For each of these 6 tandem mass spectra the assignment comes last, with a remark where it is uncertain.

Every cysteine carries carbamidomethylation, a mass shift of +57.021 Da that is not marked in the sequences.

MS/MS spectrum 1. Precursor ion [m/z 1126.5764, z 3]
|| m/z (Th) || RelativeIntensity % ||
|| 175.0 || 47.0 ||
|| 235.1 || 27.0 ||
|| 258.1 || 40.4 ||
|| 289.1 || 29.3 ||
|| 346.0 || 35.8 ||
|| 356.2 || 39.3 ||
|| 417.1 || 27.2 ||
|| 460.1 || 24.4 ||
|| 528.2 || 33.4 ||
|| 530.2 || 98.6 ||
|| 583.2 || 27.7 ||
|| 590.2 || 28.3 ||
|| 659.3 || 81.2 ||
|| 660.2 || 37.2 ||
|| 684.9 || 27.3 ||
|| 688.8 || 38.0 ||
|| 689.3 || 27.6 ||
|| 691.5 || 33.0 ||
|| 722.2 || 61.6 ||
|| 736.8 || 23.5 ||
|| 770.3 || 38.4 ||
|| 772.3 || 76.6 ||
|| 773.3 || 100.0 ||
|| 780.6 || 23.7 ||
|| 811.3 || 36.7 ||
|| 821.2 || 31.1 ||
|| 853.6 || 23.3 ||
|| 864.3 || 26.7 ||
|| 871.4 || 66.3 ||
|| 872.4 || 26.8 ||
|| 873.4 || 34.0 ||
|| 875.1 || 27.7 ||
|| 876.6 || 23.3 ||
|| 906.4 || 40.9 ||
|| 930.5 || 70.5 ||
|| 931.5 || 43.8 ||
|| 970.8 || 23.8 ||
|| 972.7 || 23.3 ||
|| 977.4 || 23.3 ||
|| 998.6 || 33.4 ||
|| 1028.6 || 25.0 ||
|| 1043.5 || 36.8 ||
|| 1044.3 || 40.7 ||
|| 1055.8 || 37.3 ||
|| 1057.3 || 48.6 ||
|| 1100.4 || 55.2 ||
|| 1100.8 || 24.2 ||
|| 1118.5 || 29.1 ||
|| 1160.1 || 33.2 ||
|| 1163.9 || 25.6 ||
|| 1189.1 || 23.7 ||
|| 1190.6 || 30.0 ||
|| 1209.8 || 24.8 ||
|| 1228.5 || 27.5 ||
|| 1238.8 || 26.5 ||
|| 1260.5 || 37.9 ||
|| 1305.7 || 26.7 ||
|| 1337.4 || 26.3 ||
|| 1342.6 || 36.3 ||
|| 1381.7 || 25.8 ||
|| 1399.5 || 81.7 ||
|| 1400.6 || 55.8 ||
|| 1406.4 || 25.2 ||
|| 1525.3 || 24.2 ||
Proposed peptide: HPLIINQNISEEQFSDIGNQTQVLELQNR
P(correct): 99%
Other candidates: n/a
Protein: Peptidoglycan-binding domain 1 (Tery_1959, Q113W2)
Taxon: Trichodesmium erythraeum
Measured neutral mass: 3376.707 Da
Fragment assignments: 530.2 -> y4; 1399.5 -> y12; 659.3 -> y5; 772.3 -> y6; 930.5 -> b8; 871.4 -> y7; 1400.6 -> y12 iso1; 1100.4 -> y9; 175.0 -> y1; 660.2 -> y5 iso1; 1043.5 -> b9; 1342.6 -> y11; 1190.6 -> b21^2; 289.1 -> y2; 1228.5 -> y10; 417.1 -> y3; 235.1 -> b2; 872.4 -> y7 iso1; 1381.7 -> y12-H2O

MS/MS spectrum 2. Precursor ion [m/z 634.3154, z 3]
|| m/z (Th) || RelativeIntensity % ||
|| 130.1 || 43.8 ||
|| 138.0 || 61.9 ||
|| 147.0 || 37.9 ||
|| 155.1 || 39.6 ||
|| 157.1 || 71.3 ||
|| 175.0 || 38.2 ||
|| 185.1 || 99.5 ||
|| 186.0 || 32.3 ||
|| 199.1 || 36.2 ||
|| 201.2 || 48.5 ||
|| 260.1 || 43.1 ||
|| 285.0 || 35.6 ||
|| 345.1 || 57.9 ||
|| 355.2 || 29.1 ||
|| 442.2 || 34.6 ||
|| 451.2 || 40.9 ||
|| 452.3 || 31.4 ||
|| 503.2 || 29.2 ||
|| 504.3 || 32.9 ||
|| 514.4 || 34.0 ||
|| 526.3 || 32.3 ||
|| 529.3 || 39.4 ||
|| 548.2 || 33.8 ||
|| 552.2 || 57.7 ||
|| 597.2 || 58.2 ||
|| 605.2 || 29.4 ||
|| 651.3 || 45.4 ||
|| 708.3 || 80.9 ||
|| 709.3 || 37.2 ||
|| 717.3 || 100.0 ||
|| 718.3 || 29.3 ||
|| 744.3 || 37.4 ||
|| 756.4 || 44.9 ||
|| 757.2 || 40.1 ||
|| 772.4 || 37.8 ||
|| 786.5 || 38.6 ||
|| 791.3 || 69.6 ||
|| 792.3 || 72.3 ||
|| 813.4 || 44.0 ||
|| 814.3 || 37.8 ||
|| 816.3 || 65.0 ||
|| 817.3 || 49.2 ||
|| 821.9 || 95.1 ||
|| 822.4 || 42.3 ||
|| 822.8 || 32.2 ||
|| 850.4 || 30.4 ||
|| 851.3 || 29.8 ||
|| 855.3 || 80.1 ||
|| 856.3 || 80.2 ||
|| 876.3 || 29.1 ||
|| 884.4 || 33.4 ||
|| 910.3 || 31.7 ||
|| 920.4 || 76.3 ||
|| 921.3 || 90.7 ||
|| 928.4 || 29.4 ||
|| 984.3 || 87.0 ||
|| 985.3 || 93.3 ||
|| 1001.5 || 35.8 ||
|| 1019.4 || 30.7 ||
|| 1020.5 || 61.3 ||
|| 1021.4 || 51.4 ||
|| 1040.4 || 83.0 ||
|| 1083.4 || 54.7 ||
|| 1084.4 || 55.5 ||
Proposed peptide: AM[+15.9949]NRPWQGQVNDDIIK
P(correct): 90%
Other candidates: n/a
Protein: Ribosomal protein uS12 methylthiotransferase RimO (rimO, Q10Y85)
Taxon: Trichodesmium erythraeum
Measured neutral mass: 1899.924 Da
Fragment assignments: 717.3 -> y6; 816.3 -> y7; 260.1 -> y2; 147.0 -> y1; 772.4 -> b6; 1001.5 -> y9; 718.3 -> y6 iso1; 355.2 -> y3-H2O

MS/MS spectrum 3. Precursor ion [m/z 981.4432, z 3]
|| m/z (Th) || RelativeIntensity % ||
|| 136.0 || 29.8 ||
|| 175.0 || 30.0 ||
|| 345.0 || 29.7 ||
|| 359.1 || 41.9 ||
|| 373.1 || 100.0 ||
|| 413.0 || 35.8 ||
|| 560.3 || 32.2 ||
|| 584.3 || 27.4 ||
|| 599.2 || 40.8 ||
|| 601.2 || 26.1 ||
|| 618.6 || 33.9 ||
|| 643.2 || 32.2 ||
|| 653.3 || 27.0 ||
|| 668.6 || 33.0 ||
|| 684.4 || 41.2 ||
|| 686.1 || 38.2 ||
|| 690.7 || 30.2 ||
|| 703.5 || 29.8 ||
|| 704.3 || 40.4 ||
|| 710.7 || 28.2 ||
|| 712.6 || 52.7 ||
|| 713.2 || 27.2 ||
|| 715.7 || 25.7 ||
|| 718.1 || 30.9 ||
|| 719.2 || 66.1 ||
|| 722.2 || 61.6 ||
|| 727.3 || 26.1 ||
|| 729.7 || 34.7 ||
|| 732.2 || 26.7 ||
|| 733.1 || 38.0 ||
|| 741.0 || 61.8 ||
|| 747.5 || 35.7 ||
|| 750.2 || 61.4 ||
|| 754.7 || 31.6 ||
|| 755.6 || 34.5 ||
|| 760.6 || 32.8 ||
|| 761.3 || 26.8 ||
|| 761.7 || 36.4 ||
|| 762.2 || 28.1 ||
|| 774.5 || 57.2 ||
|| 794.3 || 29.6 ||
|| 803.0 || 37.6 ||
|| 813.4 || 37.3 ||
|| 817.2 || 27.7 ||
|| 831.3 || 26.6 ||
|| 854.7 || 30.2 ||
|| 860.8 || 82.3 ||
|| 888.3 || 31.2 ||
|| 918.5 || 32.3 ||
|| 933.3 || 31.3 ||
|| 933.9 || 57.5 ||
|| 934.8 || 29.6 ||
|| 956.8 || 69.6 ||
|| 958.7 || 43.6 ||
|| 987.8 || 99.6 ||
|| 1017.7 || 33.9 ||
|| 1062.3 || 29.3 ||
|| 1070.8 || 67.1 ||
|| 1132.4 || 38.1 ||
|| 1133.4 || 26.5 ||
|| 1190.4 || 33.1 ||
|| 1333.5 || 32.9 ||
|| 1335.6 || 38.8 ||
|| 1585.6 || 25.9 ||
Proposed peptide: ETGVPVSEADSSSLYSGSGSINDSQDPTR
P(correct): 60%
Other candidates: n/a
Measured neutral mass: 2941.308 Da
Fragment assignments: 373.1 -> y3; 1132.4 -> y10; 761.7 -> b15^2; 1333.5 -> y13; 175.0 -> y1; 136.0 -> Imm-Y; 703.5 -> y6; 710.7 -> y14^2; 1133.4 -> y10 iso1

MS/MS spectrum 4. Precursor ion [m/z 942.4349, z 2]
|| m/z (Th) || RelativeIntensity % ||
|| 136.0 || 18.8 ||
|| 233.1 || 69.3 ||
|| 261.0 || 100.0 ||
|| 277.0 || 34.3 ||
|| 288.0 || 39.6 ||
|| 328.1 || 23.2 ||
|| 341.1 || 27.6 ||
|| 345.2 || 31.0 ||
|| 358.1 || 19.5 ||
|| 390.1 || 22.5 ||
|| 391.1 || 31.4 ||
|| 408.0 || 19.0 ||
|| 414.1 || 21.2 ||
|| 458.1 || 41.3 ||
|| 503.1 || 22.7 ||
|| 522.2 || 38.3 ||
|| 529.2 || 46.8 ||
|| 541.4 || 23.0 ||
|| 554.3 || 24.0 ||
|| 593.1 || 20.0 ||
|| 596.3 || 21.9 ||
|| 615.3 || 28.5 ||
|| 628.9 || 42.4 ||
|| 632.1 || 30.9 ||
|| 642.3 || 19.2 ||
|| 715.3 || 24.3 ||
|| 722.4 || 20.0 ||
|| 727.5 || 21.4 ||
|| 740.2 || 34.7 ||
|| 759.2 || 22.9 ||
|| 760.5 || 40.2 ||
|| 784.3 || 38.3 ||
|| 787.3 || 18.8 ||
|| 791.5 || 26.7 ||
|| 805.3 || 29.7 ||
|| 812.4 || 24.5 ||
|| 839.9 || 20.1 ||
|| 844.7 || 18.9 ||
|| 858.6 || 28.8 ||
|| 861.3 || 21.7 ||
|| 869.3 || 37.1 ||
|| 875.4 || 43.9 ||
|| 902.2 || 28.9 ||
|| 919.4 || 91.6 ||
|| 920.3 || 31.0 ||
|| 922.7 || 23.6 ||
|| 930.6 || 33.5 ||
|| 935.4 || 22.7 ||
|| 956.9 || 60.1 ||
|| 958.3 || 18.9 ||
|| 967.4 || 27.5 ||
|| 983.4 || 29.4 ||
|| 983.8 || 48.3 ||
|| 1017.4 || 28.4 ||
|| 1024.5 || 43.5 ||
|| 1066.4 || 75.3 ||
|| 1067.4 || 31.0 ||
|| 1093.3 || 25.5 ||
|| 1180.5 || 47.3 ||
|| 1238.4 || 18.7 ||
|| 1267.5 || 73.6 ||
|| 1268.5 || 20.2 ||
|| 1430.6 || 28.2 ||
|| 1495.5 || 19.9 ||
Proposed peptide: IFEYSNFNEFASM[+15.9949]LR
P(correct): 99%
Other candidates: n/a
Protein: Serine/threonine protein kinase (Tery_1814, Q114K3)
Taxon: Trichodesmium erythraeum
Measured neutral mass: 1882.855 Da
Fragment assignments: 261.0 -> b2; 233.1 -> a2; 288.0 -> y2; 522.2 -> y4; 869.3 -> y7; 740.2 -> y6; 983.4 -> y8; 812.4 -> y13^2; 390.1 -> b3; 593.1 -> y5; 136.0 -> Imm-Y

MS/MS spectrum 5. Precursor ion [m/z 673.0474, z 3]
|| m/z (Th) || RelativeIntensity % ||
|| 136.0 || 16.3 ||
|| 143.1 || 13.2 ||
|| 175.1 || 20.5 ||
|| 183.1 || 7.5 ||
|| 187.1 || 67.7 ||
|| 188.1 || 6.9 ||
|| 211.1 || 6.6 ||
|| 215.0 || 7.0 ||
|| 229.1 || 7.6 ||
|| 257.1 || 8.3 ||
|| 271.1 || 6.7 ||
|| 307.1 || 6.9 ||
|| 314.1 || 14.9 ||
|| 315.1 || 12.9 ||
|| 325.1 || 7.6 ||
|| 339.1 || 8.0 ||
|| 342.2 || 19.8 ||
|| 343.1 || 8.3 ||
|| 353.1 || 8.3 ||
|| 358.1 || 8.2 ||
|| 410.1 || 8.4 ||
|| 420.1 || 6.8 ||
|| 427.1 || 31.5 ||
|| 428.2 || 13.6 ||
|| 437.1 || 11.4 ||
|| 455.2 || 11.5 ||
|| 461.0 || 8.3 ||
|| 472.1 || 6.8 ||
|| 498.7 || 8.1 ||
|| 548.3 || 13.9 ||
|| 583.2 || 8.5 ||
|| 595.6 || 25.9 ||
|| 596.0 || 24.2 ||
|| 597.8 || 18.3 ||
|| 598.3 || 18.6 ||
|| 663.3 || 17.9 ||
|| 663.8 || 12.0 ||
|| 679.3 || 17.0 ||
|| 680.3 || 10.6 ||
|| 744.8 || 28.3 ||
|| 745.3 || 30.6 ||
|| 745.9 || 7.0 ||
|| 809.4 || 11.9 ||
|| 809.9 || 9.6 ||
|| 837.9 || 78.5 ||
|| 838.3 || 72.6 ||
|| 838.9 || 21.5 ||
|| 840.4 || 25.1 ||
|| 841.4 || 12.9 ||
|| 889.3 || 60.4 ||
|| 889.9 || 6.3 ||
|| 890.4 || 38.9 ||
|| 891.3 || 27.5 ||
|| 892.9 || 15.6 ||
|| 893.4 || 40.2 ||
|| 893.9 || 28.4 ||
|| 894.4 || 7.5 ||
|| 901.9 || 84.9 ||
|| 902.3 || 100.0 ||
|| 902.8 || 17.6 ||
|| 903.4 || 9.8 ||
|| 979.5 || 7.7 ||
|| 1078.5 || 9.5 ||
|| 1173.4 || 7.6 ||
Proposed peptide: TIQGEYMVVRPSAIIAIR
P(correct): 99%
Other candidates: n/a
Protein: Uncharacterized protein (Tery_2876, Q110M5)
Taxon: Trichodesmium erythraeum
Measured neutral mass: 2016.120 Da
Fragment assignments: 902.3 -> y16^2; 837.9 -> y15^2; 187.1 -> a2; 745.3 -> y13^2; 840.4 -> y8; 175.1 -> y1; 342.2 -> y3-NH3; 598.3 -> y11^2; 663.3 -> y12^2; 136.0 -> Imm-Y; 548.3 -> y10^2; 841.4 -> y8 iso1; 809.4 -> y14^2; 498.7 -> y9^2; 325.1 -> b3-H2O; 215.0 -> b2; 472.1 -> y4; 271.1 -> y2-NH3

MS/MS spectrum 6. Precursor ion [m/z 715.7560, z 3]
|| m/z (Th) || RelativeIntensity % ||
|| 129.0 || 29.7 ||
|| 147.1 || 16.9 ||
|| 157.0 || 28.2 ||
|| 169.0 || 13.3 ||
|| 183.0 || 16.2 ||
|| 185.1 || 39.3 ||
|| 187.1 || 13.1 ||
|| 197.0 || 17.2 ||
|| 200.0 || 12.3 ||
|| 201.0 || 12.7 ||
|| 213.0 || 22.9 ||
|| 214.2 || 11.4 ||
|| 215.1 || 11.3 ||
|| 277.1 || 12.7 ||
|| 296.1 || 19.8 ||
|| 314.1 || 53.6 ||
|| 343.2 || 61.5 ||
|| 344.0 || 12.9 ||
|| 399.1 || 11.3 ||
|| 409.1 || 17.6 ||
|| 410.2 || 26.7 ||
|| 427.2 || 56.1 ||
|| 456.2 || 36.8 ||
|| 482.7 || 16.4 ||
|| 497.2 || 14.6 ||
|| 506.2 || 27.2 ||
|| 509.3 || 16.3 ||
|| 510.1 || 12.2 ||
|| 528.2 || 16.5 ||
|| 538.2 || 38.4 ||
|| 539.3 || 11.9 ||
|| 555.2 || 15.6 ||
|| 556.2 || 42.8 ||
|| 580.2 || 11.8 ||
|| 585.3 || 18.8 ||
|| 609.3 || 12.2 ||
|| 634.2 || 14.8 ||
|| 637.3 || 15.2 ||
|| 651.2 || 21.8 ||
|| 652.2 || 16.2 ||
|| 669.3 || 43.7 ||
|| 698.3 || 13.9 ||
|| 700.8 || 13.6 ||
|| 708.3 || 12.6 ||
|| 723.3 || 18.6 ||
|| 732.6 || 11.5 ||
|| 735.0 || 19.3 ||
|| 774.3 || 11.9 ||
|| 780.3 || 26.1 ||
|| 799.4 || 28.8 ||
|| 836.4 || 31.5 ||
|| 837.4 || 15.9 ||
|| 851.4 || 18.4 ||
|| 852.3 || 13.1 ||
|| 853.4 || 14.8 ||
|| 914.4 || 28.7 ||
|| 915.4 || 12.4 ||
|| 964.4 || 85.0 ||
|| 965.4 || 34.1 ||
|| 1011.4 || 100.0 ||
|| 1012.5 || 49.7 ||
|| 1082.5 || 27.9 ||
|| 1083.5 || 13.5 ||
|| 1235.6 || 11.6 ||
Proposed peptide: LAELKPIAQVAPDTIELPVK
P(correct): 99%
Other candidates: n/a
Protein: von Willebrand factor, type A (Tery_1244, Q116I2)
Taxon: Trichodesmium erythraeum
Measured neutral mass: 2144.246 Da
Fragment assignments: 1011.4 -> y9; 964.4 -> b9; 343.2 -> y3; 427.2 -> b4; 314.1 -> b3; 1012.5 -> y9 iso1; 185.1 -> b2; 538.2 -> b5-NH3; 456.2 -> y4; 965.4 -> b9 iso1; 836.4 -> b8; 129.0 -> y1-H2O; 799.4 -> y7; 914.4 -> y8; 157.0 -> a2; 1082.5 -> y10; 506.2 -> y9^2; 296.1 -> b3-H2O; 585.3 -> y5; 409.1 -> b4-H2O; 147.1 -> y1; 482.7 -> b9^2; 837.4 -> b8 iso1; 555.2 -> b5; 698.3 -> y6; 1083.5 -> y10 iso1; 915.4 -> y8 iso1; 539.3 -> b5-NH3 iso1

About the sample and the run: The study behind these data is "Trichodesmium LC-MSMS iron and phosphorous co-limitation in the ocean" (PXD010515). The origin of the sample is Trichodesmium erythraeum IMS101. Sample conditions: strain: IMS101. Peptides were produced with trypsin as the protease. What were the spectra measured on? Orbitrap Fusion. The fragment scans are low resolution (about ±0.5 m/z).